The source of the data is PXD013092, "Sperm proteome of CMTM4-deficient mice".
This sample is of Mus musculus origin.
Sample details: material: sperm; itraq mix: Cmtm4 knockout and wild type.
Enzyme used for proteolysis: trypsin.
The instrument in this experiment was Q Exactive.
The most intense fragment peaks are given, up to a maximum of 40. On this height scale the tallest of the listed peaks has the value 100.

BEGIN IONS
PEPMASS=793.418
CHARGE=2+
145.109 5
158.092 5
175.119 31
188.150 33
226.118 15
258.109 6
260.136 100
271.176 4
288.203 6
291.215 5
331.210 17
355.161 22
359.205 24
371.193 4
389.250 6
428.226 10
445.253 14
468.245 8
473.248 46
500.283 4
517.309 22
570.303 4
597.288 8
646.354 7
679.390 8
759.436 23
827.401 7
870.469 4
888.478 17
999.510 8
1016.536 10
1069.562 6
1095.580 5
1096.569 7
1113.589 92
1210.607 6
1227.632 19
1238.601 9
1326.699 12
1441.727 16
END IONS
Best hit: (itraq4)-DVNPQELEQTIR, firm, 99%
Chemical formula: C64[13C]3H112N19[15N]O24
Calculated monoisotopic mass: 1584.8229 Da
Intensity explained: 87%
Bonds covered: 11 of 11
Protein: Dynein axonemal intermediate chain 2 (Dnai2, A2AC93)
Position in protein: 84-95
Order taken from the database: none
Fragment assignments:
175.119 → y1
288.203 → y2
389.250 → y3
517.309 → y4
646.354 → y5
759.436 → y6
888.478 → y7
1016.536 → y8
1113.589 → y9
1227.632 → y10
1326.699 → y11
260.136 → b1
359.205 → b2
473.248 → b3
570.303 → b4
827.401 → b6
158.092 → y1-NH3
271.176 → y2-NH3
500.283 → y4-NH3
870.469 → y7-H2O
999.510 → y8-NH3
1095.580 → y9-H2O
1096.569 → y9-NH3
1210.607 → y10-NH3
331.210 → a2
445.253 → a3
226.118 → internal PQ
258.109 → internal QE
355.161 → internal PQE
371.193 → internal QEL
468.245 → internal PQEL
597.288 → internal PQELE
145.109 → intact tag